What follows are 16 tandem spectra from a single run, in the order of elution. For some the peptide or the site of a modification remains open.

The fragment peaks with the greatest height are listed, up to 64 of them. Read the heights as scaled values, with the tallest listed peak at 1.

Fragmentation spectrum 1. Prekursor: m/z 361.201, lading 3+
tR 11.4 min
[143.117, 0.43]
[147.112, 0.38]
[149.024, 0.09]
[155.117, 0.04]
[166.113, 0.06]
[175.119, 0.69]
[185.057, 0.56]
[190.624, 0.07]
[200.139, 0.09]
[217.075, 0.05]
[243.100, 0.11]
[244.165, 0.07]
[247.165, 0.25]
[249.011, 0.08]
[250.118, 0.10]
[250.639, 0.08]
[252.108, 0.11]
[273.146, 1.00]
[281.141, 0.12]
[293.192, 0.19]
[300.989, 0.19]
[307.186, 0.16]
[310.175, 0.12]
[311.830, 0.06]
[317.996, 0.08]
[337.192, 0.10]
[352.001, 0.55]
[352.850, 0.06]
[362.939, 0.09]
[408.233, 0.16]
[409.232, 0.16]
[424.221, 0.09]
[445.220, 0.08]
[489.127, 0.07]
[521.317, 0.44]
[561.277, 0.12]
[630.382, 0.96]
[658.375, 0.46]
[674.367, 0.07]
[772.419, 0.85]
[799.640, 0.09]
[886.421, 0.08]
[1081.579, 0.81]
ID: HK(+14.02)GALHNYK (highly likely, 85%)
Annotated peaks: 147.112 y1; 281.141 y4(2+); 310.175 y2; 337.192 b3; 408.233 b4; 424.221 y3; 521.317 b5; 561.277 y4; 630.382 a6; 658.375 b6; 674.367 y5; 772.419 b7; 1081.579 prec

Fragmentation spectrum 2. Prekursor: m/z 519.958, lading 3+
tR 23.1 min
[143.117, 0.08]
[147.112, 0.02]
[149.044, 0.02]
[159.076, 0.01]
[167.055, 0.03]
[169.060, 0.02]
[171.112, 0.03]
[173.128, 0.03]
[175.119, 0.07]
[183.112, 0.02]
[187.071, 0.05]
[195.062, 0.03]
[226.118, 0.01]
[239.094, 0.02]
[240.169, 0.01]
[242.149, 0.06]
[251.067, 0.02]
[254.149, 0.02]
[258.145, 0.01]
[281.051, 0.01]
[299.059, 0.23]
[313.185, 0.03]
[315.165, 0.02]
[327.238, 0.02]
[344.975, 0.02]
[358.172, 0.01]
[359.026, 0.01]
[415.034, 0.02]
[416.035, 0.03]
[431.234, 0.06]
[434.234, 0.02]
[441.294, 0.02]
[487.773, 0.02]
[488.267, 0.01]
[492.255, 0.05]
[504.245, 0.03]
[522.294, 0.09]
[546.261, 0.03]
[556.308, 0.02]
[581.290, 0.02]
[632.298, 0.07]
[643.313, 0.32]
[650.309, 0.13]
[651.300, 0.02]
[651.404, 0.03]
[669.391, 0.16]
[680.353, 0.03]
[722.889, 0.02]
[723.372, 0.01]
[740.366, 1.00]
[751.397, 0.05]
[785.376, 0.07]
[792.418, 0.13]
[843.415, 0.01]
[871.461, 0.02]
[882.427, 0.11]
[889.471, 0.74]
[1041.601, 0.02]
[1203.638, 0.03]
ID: LGAIAKDPK(+14.02)SETGTR (highly likely, 90%)
Annotated peaks: 143.117 a2; 171.112 b2; 175.119 y1; 242.149 b3; 313.185 internal-GAIA; 315.165 internal-AKD; 434.234 y4; 632.298 y6-18; 650.309 y6; 669.391 b7; 722.889 y14(2+); 792.418 y7; 871.461 y8-18; 889.471 y8; 1203.638 y11

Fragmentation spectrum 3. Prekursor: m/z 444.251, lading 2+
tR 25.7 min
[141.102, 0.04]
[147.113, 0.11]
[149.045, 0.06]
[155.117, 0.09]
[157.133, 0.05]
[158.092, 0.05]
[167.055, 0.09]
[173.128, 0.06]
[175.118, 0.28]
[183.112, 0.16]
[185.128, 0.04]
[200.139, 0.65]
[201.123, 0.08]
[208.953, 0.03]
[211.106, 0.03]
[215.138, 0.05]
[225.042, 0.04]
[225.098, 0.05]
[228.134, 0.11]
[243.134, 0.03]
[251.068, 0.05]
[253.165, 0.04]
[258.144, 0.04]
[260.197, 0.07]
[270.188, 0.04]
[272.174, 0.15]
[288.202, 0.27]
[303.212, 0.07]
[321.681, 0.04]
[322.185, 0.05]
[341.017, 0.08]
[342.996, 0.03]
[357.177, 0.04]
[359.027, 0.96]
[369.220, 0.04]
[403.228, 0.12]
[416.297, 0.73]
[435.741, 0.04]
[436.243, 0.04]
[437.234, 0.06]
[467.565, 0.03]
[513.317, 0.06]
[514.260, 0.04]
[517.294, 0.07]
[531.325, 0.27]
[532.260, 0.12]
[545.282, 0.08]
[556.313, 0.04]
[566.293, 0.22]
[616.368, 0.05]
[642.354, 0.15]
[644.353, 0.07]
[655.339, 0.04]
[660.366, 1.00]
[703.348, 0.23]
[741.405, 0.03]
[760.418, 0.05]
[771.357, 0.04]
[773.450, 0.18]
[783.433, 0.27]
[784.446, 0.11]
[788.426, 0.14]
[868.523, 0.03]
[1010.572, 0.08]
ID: NLEDIRK (highly likely, 90%)
Annotated peaks: 147.113 y1; 200.139 a2; 211.106 b2-17; 215.138 internal-LE-28; 228.134 b2; 243.134 internal-LE; 303.212 y2; 321.681 y5-18(2+); 357.177 b3; 416.297 y3; 435.741 prec-17(2+); 436.243 prec-17(2+) 13C; 513.317 y4-18; 514.260 internal-EDIR; 531.325 y4; 642.354 y5-18; 660.366 y5; 773.450 y6

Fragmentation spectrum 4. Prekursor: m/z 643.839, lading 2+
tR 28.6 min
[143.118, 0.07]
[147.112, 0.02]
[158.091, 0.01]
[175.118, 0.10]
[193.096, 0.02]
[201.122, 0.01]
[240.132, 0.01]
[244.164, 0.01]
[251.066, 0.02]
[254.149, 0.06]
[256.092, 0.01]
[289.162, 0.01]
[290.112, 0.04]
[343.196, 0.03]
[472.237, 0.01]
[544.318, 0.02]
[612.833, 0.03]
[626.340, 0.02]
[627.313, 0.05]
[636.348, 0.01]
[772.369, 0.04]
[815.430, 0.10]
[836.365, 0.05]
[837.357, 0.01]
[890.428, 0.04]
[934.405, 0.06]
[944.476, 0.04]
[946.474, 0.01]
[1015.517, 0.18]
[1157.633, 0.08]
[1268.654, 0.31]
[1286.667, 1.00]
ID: EK(+14.02)AEGDVAALNR (more likely than not, 80%); E(+14.02)KAEGDVAALNR (less likely, 10%)
Localization is not certain.
Annotated peaks, assuming the first: 158.091 y1-17; 175.118 y1; 244.164 a2; 254.149 b2-18; 289.162 y2; 343.196 b3; 472.237 b4; 544.318 y5; 815.430 y8; 944.476 y9; 1015.517 y10; 1157.633 y11; 1286.667 prec

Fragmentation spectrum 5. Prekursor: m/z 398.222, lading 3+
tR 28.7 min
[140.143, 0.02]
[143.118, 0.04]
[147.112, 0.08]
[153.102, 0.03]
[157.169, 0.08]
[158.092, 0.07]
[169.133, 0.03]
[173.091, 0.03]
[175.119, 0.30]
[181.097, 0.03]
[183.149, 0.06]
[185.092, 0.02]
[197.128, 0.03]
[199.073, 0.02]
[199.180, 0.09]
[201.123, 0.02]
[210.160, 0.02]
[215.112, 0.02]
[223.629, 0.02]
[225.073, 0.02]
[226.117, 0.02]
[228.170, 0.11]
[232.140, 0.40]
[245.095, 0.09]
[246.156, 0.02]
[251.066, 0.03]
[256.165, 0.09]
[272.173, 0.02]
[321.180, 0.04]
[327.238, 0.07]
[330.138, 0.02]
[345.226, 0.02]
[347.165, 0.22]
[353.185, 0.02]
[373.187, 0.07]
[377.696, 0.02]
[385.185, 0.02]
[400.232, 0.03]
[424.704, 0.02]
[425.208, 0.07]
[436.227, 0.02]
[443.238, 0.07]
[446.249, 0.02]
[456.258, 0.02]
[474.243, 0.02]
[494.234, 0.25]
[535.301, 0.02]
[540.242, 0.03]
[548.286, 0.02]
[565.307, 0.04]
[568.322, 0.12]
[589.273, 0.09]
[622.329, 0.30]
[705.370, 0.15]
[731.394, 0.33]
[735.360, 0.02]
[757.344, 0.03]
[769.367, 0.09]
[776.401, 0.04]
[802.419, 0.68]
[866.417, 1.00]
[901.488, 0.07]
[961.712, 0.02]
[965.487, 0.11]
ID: VKVPM(+15.99)KFN(+0.98)GR (almost certain, 98%)
Annotated peaks: 158.092 y1-17; 169.133 internal-VP-28; 175.119 y1; 197.128 internal-VP; 210.160 b2-18; 215.112 y2-17; 228.170 b2; 232.140 y2; 245.095 internal-PM(+15.99); 327.238 b3; 330.138 y3-17; 347.165 y3; 353.185 y6-64(2+); 373.187 internal-PM(+15.99)K; 385.185 y6(2+); 494.234 y4; 622.329 y5; 705.370 y6-64; 769.367 y6; 802.419 y7-64; 866.417 y7; 901.488 y8-64; 965.487 y8

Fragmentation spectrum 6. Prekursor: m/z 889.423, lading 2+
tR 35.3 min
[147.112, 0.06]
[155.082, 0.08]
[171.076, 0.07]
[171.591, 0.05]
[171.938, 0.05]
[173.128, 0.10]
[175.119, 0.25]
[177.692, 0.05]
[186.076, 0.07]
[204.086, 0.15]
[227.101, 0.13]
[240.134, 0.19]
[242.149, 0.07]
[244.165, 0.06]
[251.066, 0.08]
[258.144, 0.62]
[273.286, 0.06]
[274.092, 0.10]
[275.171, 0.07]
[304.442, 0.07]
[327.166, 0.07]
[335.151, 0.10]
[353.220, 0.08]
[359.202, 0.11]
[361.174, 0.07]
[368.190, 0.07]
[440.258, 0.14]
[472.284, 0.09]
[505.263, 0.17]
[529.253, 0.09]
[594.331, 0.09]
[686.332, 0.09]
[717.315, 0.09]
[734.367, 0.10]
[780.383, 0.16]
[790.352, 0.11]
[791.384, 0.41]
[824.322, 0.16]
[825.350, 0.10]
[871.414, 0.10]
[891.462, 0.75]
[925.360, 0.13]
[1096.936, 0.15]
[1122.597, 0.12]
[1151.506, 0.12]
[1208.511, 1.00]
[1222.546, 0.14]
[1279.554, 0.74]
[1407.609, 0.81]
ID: LGSLGAAC(+57.02)E(+57.02)QTQTEGAK (more likely than not, 65%)
Annotated peaks: 147.112 y1; 240.134 b3-18; 242.149 internal-LGA; 258.144 b3; 275.171 y3; 353.220 b4-18; 505.263 y5; 734.367 y7; 1208.511 y10; 1279.554 y11; 1407.609 y13

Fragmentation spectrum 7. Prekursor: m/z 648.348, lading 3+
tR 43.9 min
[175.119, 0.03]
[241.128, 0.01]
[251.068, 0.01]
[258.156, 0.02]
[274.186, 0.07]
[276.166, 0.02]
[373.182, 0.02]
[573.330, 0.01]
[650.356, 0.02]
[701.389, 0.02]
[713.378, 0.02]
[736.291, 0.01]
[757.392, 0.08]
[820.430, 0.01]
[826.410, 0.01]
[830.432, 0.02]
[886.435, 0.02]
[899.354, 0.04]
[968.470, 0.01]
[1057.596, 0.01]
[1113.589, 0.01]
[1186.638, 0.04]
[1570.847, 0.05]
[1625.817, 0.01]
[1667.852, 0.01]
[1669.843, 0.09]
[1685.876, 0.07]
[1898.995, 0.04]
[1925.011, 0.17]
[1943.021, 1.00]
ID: (+57.02)-GTITRIIGEDSPSRLDR (less likely, 35%); AWSPRAKQAPRPSFSTR (less likely, 10%)
Annotated peaks, assuming the first: 175.119 y1; 830.432 y7; 1113.589 b10; 1943.021 prec

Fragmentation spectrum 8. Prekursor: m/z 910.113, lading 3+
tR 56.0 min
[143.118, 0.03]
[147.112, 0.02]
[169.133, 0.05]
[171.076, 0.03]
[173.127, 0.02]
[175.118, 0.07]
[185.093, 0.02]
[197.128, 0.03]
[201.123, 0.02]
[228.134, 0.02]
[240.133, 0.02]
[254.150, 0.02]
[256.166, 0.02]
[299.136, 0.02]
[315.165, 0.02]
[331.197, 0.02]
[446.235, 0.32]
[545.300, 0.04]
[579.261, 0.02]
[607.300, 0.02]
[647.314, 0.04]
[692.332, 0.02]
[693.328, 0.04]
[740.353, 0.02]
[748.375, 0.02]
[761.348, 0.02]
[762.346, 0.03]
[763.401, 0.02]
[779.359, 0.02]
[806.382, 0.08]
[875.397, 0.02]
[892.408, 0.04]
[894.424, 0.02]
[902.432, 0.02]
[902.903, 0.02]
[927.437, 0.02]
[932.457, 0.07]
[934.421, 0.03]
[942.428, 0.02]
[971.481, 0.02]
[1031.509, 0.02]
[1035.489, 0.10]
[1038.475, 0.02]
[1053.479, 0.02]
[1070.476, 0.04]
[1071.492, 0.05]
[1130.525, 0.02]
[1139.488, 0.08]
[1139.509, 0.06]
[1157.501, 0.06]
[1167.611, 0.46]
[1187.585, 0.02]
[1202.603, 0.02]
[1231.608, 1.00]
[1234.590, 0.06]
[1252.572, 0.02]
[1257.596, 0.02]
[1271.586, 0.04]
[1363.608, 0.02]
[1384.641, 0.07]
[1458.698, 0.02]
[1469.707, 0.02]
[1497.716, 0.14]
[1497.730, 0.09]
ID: EK(+14.02)FSDASYQSINIPVTQNM(+15.99)VPSSR (more likely than not, 65%); E(+14.02)KFSDASYQSINIPVTQNM(+15.99)VPSSR (less likely, 15%); EKFSD(+14.02)ASYQSINIPVTQNM(+15.99)VPSSR (less likely, 5%)
Localization is not certain.
Annotated peaks, assuming the first: 169.133 internal-PV-28; 173.127 internal-SI-28; 175.118 y1; 185.093 internal-PS; 197.128 internal-PV; 201.123 internal-SI; 228.134 internal-IN; 254.150 b2-18; 315.165 internal-SIN; 446.235 y4; 545.300 y5; 579.261 b10(2+); 607.300 y11-18(2+); 692.332 b6; 740.353 b13-18(2+); 761.348 b7-18; 779.359 b7; 806.382 y7; 942.428 b8; 1035.489 y9; 1070.476 b9; 1139.509 b10-18; 1157.501 b10; 1167.611 y11-64; 1231.608 y11; 1252.572 b11-18; 1384.641 b12; 1497.716 b13

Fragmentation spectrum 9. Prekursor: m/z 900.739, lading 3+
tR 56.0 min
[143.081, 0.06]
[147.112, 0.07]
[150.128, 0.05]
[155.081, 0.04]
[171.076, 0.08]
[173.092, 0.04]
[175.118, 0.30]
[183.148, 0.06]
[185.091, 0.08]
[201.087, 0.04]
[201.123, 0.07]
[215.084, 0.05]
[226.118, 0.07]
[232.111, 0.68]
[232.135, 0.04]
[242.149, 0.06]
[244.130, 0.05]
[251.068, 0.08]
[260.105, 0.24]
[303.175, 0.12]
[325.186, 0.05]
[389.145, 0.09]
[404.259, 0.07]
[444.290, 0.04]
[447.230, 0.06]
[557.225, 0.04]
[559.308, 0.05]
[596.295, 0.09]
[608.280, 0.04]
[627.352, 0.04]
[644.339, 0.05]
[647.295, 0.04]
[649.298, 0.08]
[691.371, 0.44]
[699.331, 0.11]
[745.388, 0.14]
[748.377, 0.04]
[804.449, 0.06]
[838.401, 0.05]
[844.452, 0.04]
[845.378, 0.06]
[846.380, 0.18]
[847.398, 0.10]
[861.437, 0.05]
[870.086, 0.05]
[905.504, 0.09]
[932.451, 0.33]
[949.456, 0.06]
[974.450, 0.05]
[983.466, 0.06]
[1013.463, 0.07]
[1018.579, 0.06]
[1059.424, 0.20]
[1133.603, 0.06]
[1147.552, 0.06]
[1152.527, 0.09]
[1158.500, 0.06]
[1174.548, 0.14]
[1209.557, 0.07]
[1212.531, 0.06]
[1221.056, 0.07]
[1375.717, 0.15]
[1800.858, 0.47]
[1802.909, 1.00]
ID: C(+57.02)VEADC(+57.02)GQM(+15.99)QEELDLTISAETRK selected as M+1 (highly likely, 90%)
Annotated peaks: 147.112 y1; 232.111 a2; 260.105 b2; 389.145 b3; 404.259 y3; 691.371 y6; 804.449 y7; 905.504 y8; 974.450 y17-17(2+); 1018.579 y9; 1133.603 y10; 1375.717 y12

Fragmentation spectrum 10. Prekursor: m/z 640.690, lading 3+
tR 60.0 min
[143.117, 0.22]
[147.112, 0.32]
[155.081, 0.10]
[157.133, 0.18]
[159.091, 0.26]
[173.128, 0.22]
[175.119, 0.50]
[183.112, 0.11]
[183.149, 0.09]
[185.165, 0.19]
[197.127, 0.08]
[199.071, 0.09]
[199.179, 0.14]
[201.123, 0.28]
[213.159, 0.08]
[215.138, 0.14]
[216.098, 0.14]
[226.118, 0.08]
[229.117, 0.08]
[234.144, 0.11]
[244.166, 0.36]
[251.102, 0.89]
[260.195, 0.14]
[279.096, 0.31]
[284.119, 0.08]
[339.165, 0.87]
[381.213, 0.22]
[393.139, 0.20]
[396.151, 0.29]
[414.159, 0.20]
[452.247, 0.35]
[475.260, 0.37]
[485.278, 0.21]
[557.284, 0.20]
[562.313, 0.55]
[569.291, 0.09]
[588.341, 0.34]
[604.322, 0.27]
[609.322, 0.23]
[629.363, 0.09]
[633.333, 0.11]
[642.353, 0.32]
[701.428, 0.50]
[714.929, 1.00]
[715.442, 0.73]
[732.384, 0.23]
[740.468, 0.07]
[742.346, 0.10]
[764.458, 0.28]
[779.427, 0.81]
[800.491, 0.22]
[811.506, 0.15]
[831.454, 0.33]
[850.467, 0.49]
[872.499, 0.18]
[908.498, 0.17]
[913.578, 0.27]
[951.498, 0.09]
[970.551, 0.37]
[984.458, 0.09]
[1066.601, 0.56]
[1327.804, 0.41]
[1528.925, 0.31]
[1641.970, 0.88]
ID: DYNVTANSK(+14.02)LVIITAGAR (highly likely, 85%)
Annotated peaks: 175.119 y1; 251.102 a2; 279.096 b2; 393.139 b3; 475.260 y5; 588.341 y6; 701.428 y7; 714.929 y14(2+); 764.458 y15(2+); 800.491 y8; 913.578 y9; 1327.804 y13; 1641.970 y16

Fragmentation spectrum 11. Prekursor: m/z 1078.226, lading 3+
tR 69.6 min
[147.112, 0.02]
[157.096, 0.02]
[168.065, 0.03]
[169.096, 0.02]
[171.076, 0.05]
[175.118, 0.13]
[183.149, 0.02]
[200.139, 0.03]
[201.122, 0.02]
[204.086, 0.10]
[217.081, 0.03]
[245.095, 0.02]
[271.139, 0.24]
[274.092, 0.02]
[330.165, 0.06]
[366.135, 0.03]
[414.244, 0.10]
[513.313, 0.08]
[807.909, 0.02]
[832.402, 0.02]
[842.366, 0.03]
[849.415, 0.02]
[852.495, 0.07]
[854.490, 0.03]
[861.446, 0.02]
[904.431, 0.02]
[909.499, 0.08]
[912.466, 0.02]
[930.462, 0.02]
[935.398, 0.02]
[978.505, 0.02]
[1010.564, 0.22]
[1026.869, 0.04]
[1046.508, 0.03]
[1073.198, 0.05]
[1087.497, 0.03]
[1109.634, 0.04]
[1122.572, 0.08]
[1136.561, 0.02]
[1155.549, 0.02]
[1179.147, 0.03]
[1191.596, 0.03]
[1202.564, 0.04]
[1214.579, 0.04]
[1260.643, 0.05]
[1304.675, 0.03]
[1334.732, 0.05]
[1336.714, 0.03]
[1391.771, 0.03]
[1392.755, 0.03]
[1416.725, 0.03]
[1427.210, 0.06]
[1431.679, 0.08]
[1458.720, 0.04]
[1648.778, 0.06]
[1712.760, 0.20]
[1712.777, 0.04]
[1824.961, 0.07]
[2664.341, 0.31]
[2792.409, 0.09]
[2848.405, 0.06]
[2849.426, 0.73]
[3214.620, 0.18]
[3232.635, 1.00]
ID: GVNIGGAGSYIYEKPLAEGPQVTGPIEVPAAR with a sodium ion in place of a proton (+21.982 Da); the site is not settled (highly likely, 90%)
Annotated peaks: 157.096 b2; 169.096 internal-PA; 175.118 y1; 201.122 internal-VT; 271.139 b3; 414.244 y4; 513.313 y5; 852.495 y8; 909.499 y9; 912.466 b18-18(2+); 1010.564 y10; 1109.634 y11; 1122.572 y21(2+); 1179.147 y22(2+); 1260.643 y23(2+); 1334.732 y13; 1391.771 y14; 1416.725 y28-17(2+); 1431.679 b14; 1458.720 b29(2+); 2664.341 y25; 2792.409 y27; 2849.426 y28; 3232.635 prec

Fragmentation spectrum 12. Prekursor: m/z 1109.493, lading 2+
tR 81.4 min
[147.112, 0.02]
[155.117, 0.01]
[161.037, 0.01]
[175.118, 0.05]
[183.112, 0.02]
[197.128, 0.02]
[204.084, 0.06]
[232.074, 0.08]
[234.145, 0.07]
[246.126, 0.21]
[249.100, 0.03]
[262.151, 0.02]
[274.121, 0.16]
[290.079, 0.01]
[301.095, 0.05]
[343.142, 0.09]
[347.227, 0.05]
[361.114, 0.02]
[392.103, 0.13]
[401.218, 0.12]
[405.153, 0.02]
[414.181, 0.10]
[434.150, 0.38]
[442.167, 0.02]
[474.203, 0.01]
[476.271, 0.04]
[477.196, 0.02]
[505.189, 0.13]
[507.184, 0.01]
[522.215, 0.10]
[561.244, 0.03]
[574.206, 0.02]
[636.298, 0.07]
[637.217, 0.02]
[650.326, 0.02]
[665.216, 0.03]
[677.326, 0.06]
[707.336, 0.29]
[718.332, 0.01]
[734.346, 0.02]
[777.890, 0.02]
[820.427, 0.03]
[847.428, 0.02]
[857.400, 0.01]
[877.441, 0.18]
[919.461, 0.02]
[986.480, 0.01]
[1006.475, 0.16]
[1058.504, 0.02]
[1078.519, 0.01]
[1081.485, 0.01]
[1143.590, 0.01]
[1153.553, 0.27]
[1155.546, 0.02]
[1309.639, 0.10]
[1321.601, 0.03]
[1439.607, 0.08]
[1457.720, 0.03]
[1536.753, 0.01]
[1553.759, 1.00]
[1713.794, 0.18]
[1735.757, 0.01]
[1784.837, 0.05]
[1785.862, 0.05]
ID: C(+57.02)LC(+57.02)AC(+57.02)PFK(+27.99)FEGIAC(+57.02)EISK (highly likely, 90%)
Annotated peaks: 147.112 y1; 232.074 internal-C(+57.02)A; 234.145 y2; 246.126 a2; 274.121 b2; 290.079 internal-C(+57.02)E; 347.227 y3; 361.114 internal-AC(+57.02)E; 392.103 internal-C(+57.02)AC(+57.02); 401.218 internal-PFK(+27.99); 434.150 b3; 474.203 internal-IAC(+57.02)E; 476.271 y4; 477.196 a4; 505.189 b4; 561.244 internal-C(+57.02)PFK(+27.99); 636.298 y5; 665.216 b5; 677.326 internal-PFK(+27.99)FE; 707.336 y6; 734.346 internal-PFK(+27.99)FEG; 820.427 y7; 857.400 y14(2+); 877.441 y8; 1006.475 y9; 1153.553 y10; 1309.639 y11; 1553.759 y13; 1713.794 y14; 1784.837 y15

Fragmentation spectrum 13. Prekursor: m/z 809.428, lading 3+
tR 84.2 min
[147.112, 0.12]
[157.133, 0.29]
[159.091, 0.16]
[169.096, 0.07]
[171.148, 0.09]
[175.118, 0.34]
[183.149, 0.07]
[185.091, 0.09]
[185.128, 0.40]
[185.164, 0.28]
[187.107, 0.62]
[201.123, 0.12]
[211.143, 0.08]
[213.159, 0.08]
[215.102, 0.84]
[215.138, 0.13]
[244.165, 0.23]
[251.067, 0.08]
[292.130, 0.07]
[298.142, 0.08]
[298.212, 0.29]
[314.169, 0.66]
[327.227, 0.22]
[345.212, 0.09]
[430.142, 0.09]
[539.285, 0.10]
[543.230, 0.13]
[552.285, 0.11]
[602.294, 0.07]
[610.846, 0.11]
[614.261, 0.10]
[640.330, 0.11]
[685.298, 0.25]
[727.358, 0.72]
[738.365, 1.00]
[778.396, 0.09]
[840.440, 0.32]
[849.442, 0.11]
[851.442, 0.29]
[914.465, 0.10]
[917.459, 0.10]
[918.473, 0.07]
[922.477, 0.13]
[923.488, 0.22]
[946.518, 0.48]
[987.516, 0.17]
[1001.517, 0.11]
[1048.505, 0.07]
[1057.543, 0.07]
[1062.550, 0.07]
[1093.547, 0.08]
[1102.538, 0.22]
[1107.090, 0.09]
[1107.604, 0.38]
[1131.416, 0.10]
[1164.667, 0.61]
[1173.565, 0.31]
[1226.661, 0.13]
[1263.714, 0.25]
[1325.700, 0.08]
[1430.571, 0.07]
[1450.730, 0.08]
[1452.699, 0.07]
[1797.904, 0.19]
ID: DVVLTTTFVDDIK(+57.02)ALPTTYEK (highly likely, 90%)
Annotated peaks: 147.112 y1; 187.107 a2; 215.102 b2; 314.169 b3; 610.846 y10(2+); 738.365 y6; 840.440 y14-17(2+); 851.442 y7; 922.477 y8; 1107.604 y9; 1450.730 y12; 1797.904 y15

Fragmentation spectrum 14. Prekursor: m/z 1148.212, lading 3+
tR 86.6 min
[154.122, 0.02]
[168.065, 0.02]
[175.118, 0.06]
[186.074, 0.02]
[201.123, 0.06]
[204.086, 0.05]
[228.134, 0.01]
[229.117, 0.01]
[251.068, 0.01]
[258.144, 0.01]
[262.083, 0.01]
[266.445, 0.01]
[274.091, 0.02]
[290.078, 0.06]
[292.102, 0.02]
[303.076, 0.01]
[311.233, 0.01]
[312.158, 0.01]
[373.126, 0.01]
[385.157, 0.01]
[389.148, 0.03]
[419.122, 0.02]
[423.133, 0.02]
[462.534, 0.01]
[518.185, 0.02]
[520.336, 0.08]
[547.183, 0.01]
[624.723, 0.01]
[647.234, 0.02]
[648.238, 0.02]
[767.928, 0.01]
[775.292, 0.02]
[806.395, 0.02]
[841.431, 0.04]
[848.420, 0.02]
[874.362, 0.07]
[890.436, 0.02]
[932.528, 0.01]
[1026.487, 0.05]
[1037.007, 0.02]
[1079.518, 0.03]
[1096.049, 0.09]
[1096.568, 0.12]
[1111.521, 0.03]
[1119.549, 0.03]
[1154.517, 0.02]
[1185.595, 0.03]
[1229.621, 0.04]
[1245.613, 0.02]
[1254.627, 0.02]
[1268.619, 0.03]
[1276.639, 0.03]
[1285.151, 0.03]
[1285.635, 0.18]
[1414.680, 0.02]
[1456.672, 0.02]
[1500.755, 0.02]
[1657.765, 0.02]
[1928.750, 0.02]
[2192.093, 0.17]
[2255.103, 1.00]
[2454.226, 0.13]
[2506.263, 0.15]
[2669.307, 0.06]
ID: DIC(+57.02)EEQVNSLPGSITK(+14.02)AGDFLEANYM(+15.99)NLQR (less likely, 35%)
Annotated peaks: 175.118 y1; 201.123 a2; 228.134 internal-QV; 229.117 b2; 258.144 internal-GSI; 262.083 internal-M(+15.99)N; 290.078 internal-C(+57.02)E; 389.148 b3; 419.122 internal-C(+57.02)EE; 518.185 b4; 547.183 internal-C(+57.02)EEQ; 647.234 b5; 775.292 b6; 874.362 b7; 1079.518 y19(2+); 1119.549 y20-17(2+); 1154.517 y9; 1276.639 y23-17(2+); 1285.151 y23(2+); 1414.680 y11; 1657.765 y14; 2255.103 y20

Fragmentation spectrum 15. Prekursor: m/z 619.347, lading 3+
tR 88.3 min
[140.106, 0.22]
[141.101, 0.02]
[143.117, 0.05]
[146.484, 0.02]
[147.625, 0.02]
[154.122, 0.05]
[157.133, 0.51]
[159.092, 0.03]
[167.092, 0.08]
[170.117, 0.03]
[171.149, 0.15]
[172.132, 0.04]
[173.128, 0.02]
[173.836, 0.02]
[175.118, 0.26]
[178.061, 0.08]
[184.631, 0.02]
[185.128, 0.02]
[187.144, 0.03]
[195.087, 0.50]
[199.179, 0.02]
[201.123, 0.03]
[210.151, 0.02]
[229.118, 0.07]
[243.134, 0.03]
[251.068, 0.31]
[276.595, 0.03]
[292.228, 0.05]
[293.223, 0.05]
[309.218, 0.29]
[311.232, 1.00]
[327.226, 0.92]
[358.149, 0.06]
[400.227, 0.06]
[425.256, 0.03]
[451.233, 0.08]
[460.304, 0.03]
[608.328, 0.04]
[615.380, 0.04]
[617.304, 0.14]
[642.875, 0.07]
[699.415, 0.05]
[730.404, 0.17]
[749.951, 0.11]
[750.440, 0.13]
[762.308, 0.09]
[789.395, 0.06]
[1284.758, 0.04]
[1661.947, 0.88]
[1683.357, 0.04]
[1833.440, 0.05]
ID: GHYTIGK(+14.02)E(+14.02)IVDLVLDR (less likely, 35%)
Annotated peaks: 167.092 a2; 175.118 y1; 195.087 b2; 358.149 b3; 615.380 y5; 642.875 y11(2+); 699.415 y12(2+); 730.404 y6; 749.951 y13(2+); 1284.758 y11; 1661.947 y14

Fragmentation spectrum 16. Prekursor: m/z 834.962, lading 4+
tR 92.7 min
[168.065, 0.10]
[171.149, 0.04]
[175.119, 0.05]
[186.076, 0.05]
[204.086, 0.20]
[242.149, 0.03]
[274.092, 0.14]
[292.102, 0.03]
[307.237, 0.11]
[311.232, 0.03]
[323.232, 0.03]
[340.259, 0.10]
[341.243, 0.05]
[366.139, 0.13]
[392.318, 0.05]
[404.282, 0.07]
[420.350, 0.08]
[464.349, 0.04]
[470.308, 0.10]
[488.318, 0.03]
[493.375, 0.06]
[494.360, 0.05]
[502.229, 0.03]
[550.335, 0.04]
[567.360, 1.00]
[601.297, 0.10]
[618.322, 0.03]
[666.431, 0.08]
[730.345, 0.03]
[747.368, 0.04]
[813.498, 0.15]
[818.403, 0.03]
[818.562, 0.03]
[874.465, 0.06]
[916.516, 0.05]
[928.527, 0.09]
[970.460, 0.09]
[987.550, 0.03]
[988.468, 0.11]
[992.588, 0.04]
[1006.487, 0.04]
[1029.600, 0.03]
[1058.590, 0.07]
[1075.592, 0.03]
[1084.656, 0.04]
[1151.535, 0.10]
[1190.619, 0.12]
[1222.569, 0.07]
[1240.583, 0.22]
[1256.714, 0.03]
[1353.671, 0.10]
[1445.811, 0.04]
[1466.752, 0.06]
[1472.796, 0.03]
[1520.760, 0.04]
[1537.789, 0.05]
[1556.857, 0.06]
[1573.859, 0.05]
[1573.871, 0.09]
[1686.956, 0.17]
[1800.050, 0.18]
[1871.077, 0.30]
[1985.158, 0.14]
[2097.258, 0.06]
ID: QLYNVEATSYALLALLQLK(+14.02)DFDFVPPVVR (highly likely, 85%)
Annotated peaks: 175.119 y1; 242.149 b2; 470.308 y4; 502.229 b4-17; 550.335 y5-17; 567.360 y5; 601.297 b5-17; 618.322 b5; 666.431 y6; 730.345 b6-17; 747.368 b6; 813.498 y7; 818.403 b7; 928.527 y8; 988.468 b9-18; 992.588 y17(2+); 1006.487 b9; 1075.592 y9; 1151.535 b10-18; 1190.619 y10; 1222.569 b11-18; 1240.583 b11; 1353.671 b12; 1445.811 y12; 1466.752 b13; 1520.760 b14-17; 1537.789 b14; 1556.857 y13-17; 1573.871 y13; 1686.956 y14; 1800.050 y15; 1871.077 y16; 2097.258 y18

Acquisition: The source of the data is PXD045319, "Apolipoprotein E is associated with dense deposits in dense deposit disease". The origin of the sample is Homo sapiens. The study compares the glomerular proteome of two forms of C3 glomerulopathy, dense deposit disease and C3 glomerulonephritis, to explain why deposits appear dense only in dense deposit disease. Glomeruli were laser-microdissected from kidney biopsies of patient cases and controls and analysed by label-free LC-MS/MS. Conditions of this sample: material: laser-microdissected glomeruli (FFPE kidney biopsy); clinical group: dense deposit disease. The peptides result from digestion with trypsin.